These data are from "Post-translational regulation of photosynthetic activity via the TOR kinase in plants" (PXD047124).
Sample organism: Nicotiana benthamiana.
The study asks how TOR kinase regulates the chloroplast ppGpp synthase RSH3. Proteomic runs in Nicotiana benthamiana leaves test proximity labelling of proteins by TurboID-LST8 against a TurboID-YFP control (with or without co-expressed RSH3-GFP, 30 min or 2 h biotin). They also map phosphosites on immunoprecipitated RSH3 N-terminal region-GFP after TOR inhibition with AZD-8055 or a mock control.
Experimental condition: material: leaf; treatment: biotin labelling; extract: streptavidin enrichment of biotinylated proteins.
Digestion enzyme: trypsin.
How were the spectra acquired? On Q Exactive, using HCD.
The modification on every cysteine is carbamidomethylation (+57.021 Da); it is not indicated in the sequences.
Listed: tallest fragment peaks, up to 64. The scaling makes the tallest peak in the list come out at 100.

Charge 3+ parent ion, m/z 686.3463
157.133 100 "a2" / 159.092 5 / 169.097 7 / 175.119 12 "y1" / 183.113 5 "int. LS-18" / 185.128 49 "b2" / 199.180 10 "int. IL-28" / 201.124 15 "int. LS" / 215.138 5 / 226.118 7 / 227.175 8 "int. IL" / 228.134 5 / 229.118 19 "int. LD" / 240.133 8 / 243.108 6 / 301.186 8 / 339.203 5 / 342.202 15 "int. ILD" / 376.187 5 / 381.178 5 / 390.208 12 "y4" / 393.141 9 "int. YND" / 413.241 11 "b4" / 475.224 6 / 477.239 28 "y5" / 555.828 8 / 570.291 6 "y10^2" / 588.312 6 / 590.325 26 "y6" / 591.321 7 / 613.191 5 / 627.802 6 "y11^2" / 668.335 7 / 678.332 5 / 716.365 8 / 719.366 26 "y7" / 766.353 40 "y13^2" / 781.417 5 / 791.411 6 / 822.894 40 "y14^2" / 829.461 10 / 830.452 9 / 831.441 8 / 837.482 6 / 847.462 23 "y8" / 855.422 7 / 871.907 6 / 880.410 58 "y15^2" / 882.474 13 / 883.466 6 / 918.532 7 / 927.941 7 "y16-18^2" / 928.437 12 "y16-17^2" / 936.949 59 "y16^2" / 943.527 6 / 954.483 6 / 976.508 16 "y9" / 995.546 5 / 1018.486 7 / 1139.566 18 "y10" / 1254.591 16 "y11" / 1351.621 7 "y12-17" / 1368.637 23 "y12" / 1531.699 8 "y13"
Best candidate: AILDLYNDYEKELSSAGR
Match probability: 0.99
Runners-up: -
Mods: none; Molecular formula: C90H141N23O32; Calculated monoisotopic mass: 2056.0113 Da; Error: +2.8 ppm; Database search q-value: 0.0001; Precursor neutral mass: 2056.017 Da